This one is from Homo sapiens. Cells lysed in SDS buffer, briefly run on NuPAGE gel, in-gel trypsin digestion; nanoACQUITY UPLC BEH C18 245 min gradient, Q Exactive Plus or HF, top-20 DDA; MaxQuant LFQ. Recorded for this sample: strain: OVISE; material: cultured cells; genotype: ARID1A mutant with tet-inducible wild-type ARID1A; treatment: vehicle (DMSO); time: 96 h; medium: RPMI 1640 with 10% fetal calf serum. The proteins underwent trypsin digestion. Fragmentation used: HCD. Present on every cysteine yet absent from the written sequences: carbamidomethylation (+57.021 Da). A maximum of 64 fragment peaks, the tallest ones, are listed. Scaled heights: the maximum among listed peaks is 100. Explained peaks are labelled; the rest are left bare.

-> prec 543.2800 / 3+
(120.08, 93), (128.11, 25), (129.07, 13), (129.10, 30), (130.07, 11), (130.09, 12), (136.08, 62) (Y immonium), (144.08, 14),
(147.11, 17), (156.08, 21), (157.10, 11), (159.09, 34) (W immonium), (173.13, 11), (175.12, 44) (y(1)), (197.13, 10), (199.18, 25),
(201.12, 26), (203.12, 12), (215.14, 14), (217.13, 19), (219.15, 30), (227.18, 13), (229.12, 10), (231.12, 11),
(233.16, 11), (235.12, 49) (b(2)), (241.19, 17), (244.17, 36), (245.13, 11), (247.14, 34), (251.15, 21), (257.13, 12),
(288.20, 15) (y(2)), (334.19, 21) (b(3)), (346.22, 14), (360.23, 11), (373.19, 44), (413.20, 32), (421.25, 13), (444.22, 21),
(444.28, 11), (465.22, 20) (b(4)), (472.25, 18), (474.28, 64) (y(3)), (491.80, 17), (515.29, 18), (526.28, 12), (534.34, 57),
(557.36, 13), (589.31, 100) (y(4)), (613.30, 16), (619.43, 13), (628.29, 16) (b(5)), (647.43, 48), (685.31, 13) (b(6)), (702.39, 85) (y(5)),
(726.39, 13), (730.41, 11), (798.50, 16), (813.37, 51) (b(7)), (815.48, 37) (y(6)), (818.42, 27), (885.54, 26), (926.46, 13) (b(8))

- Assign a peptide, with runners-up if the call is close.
  1. PHVMYGQLLDWLR - fairly confident

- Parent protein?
  E3 ubiquitin ligase RNF121 (RNF121, Q9H920), residues 292 to 304.

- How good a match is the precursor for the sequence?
  The mass error is -9.8 ppm, as the calculated m/z is 543.2853.

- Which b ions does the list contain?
  b2, b3, b4, b5, b6, b7 and b8.

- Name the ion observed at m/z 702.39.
  m/z 702.39, ion y(5), the last 5 residues (LDWLR), charge 1+.